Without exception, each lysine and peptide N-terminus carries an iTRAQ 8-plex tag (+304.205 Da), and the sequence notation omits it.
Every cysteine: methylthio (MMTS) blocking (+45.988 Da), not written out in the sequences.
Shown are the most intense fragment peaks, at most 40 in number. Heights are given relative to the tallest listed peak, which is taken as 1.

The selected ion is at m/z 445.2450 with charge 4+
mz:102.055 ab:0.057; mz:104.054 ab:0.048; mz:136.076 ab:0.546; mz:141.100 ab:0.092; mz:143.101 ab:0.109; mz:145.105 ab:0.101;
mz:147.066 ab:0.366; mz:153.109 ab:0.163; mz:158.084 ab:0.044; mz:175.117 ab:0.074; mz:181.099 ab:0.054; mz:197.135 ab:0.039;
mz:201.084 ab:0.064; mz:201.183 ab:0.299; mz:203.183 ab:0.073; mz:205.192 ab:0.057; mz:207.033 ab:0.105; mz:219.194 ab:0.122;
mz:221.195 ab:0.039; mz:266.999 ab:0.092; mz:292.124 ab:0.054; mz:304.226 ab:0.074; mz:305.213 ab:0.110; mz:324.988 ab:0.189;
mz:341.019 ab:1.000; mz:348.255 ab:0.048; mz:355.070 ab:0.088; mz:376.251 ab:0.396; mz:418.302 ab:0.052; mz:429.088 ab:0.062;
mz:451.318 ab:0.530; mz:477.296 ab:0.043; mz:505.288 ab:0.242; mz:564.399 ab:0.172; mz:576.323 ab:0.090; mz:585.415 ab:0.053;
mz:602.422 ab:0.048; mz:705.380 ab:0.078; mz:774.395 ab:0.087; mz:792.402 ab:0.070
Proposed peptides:
1. AEAESMYQIK (0.99)
Molecular formula: C64[13C]14H128N18[15N]2O24S; Precursor error: -1.8 ppm; Source protein: Keratin, type II cytoskeletal 8 (KRT8, P05787); Residues: 276-285; Observed mass: 1776.951 Da; Residues the ladder does not order: M6-Q8
Fragment assignments:
mz,ion
451.32,y1
564.40,y2
376.25,b1
505.29,b2
576.32,b3
705.38,b4
792.40,b5
774.40,b5-H2O
348.26,a1
477.30,a2
102.06,immonium E
104.05,immonium M
136.08,immonium Y
305.21,intact tag

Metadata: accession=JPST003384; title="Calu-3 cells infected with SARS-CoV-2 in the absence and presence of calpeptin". The specimen is from Homo sapiens. Experimental condition: strain: Calu-3; material: cells. Enzymatic digestion was performed using trypsin. Data were collected on TripleTOF 5600.